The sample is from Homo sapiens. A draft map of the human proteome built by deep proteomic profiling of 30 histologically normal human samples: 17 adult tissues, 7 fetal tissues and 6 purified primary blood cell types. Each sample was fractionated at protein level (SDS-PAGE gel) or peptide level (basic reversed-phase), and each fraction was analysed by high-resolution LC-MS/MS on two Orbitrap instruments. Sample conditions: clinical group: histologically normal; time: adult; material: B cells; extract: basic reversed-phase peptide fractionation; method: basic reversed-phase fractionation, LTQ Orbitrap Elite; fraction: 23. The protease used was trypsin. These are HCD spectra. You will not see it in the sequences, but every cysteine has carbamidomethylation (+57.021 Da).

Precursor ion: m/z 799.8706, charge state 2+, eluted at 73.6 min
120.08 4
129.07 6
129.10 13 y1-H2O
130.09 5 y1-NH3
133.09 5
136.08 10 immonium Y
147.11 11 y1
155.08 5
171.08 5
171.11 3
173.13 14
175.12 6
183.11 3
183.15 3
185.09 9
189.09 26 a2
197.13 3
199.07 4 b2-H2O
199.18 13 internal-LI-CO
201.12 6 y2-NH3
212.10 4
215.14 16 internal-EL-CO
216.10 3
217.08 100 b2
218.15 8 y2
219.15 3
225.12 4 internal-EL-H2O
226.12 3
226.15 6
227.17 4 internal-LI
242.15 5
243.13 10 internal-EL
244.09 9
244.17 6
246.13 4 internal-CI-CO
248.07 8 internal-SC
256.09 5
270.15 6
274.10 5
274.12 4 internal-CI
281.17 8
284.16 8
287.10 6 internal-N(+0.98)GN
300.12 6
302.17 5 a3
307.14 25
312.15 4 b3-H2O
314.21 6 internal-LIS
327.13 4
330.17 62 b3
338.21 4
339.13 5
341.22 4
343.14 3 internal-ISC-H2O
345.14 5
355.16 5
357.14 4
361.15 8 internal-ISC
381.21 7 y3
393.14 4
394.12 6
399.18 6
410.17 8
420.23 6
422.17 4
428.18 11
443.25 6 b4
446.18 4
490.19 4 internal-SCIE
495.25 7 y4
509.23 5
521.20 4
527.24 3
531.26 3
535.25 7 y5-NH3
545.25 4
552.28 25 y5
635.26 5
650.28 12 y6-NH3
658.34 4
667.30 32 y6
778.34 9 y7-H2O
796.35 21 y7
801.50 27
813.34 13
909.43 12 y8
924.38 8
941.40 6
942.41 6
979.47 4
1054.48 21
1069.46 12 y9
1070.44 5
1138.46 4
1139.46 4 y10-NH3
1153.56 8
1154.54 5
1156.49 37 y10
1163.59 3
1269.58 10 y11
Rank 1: SELISCIEN(+0.98)GNYAK [99%]
Modified residues: deamidation on N9
Molecular formula: C67H107N17O26S
Calculated mass: 1597.7294 Da
Protein's organism: Homo sapiens
Order not fixed by the main ion series: S1-E2